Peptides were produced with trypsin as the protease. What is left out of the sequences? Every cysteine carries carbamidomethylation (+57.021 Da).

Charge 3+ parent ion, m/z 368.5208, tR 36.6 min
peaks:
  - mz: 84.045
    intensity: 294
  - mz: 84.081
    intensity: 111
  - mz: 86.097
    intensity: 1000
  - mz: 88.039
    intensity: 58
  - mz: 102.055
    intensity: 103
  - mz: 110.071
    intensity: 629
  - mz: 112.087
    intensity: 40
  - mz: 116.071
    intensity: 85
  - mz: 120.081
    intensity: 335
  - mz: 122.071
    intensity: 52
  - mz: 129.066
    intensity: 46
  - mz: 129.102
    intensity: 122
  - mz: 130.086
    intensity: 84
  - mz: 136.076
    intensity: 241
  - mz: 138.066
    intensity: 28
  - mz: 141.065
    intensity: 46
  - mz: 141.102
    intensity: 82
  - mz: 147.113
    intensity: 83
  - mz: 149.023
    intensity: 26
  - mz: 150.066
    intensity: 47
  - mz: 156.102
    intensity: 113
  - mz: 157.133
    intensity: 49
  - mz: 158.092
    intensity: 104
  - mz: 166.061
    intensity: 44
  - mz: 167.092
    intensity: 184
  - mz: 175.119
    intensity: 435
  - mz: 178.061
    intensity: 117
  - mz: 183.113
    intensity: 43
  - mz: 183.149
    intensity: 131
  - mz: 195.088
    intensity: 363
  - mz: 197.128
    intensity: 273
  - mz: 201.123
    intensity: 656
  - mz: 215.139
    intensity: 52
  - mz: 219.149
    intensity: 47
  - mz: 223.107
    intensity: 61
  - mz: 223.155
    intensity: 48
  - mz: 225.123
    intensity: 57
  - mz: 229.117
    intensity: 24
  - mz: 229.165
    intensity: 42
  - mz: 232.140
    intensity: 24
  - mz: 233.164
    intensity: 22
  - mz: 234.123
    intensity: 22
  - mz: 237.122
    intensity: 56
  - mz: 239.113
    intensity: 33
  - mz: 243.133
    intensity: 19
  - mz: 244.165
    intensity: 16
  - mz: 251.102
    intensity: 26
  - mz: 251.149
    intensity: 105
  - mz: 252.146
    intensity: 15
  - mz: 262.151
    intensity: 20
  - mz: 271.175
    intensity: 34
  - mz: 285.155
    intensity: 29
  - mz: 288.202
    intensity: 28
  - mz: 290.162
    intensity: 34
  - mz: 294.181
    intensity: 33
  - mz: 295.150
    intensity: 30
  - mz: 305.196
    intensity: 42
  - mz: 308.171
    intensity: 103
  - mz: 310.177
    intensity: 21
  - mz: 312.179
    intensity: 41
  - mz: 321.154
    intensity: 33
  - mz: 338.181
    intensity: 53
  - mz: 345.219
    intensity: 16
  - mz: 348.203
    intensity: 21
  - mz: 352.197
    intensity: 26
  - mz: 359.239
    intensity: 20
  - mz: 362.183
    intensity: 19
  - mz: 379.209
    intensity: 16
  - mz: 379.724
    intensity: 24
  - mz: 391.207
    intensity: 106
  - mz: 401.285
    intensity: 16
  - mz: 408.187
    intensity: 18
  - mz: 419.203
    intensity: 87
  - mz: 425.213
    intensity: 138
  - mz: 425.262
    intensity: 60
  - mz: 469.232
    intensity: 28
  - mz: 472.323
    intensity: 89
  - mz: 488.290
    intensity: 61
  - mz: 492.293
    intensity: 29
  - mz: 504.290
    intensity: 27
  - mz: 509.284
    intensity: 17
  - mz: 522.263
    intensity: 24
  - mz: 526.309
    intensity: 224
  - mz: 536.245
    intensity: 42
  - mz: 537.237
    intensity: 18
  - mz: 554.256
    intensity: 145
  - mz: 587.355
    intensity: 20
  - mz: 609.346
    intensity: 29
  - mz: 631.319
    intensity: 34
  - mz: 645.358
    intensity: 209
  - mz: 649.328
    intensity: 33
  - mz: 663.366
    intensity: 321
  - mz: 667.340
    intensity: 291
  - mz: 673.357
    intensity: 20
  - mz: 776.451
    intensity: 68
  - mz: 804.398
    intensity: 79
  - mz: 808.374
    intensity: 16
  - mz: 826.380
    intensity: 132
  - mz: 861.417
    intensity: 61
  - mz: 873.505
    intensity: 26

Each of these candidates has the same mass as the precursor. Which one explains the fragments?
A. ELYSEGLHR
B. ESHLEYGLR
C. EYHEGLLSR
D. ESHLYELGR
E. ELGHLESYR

ELGHLESYR (E).

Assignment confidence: high
Peak identities:
mz,ion
84.045,imm(E-H2O)
86.097,imm(L/I)
102.055,a1
110.071,imm(H)
112.087,imm(R-NH3)
136.076,imm(Y)
158.092,y1-NH3
175.119,y1
215.139,a2
225.123,b2-H2O
243.133,b2
308.171,internal-LGH
321.154,y2-NH3
338.181,y2
408.187,y3-NH3
419.203,b4-H2O
425.213,y3
536.245,y4-H2O
554.256,y4
649.328,y5-H2O
667.340,y5
804.398,y6
861.417,y7
Further peaks fit a co-eluting peptide: DIPLHTLHR (3+), giving b2 229.117, y2 312.179, y3 425.262, y4 526.309, y5 663.366, y6 776.451, y7 873.505